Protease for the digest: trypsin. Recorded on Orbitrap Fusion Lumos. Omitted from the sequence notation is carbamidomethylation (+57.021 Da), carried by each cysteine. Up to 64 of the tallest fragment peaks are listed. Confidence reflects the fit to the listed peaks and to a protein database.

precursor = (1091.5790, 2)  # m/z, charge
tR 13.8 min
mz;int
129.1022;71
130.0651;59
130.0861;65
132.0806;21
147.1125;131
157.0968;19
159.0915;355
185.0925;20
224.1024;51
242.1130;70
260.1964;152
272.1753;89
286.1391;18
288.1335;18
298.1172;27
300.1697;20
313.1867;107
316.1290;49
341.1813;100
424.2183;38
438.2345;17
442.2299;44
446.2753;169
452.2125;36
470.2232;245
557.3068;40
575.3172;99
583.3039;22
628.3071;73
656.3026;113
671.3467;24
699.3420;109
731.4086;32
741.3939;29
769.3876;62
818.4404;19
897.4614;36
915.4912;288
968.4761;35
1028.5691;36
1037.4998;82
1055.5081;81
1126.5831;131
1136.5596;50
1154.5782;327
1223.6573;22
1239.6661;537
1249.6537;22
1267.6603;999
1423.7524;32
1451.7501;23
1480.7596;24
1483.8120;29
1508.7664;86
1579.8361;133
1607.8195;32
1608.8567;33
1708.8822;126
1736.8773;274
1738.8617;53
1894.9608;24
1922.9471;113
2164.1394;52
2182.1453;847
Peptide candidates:
1) [Gln->pyro-Glu]-QLSSSGRPTASVIPSGVEWIK (99%)
Molecular formula: C97H156N26O31
Matched intensity: 87%
Bond coverage: 12 of 20
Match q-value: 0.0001
Neutral mass: 2181.143 Da
Order not fixed by the main ion series: Q1-R7, P8-A10
Peak assignments: 129.10 y1-H2O; 130.09 y1-NH3; 147.11 y1; 157.10 internal-GV; 159.09 immonium W; 185.09 internal-PS; 224.10 internal-PSG-H2O; 242.11 internal-PSG; 260.20 y2; 272.18 internal-WI-CO; 286.14 internal-GVE; 288.13 internal-EW-CO; 298.12 internal-EW-H2O; 300.17 internal-WI; 316.13 internal-EW; 341.18 internal-PSGV; 446.28 y3; 470.22 internal-PSGVE; 557.31 y4-H2O; 575.32 y4; 656.30 internal-PSGVEW; 671.35 a7; 699.34 b7; 731.41 y6; 818.44 y7; 915.49 y8; 968.48 b10; 1028.57 y9; 1037.50 b11-H2O; 1055.51 b11; 1126.58 a12; 1136.56 b12-H2O; 1154.58 b12; 1239.67 a13; 1249.65 b13-H2O; 1267.66 b13; 1423.75 a15; 1451.75 b15; 1483.81 y14; 1508.77 b16; 1708.88 a18; 1736.88 b18; 1894.96 a19; 1922.95 b19; 2182.15 prec